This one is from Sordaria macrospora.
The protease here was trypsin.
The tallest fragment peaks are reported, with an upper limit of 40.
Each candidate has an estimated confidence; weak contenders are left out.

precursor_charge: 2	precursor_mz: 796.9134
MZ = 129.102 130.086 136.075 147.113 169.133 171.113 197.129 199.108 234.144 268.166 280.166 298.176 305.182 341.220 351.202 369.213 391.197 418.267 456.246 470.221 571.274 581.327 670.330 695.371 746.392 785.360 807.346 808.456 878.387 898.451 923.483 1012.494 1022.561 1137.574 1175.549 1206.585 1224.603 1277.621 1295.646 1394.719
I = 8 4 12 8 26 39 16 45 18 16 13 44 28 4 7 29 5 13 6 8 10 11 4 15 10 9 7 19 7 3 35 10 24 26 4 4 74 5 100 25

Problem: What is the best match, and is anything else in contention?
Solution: TPVASDVDLNYIASK, probability 99%

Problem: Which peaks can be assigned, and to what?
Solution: 1295.646 y12 | 1224.603 y11 | 199.108 b2 | 298.176 b3 | 171.113 a2 | 923.483 y8 | 369.213 b4 | 305.182 y3 | 1137.574 y10 | 169.133 PV-CO internal | 1394.719 y13 | 1022.561 y9 | 808.456 y7 | 234.144 y2 | 268.166 PVA internal | 197.129 PV internal | 695.371 y6 | 418.267 y4 | 280.166 b3-H2O | 136.075 imm(Y) | 581.327 y5 | 1012.494 b10 | 571.274 b6 | 746.392 y14^2 | 785.360 b8 | 129.102 y1-H2O | 147.113 y1 | 470.221 PVASD internal | 351.202 b4-H2O | 456.246 b5 | 1277.621 y12-H2O | 391.197 LNY internal | 341.220 a4 | 130.086 y1-NH3 | 1175.549 b11 | 1206.585 y11-H2O | 670.330 b7 | 898.451 b9

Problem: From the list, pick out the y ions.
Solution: y1, y2, y3, y4, y5, y6, y7, y8, y9, y10, y11, y12, y13 and y14.

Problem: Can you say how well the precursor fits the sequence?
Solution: The mass error is +1.8 ppm, as the calculated m/z is 796.9120.

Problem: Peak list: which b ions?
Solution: b2, b3, b4, b5, b6, b7, b8, b9, b10 and b11.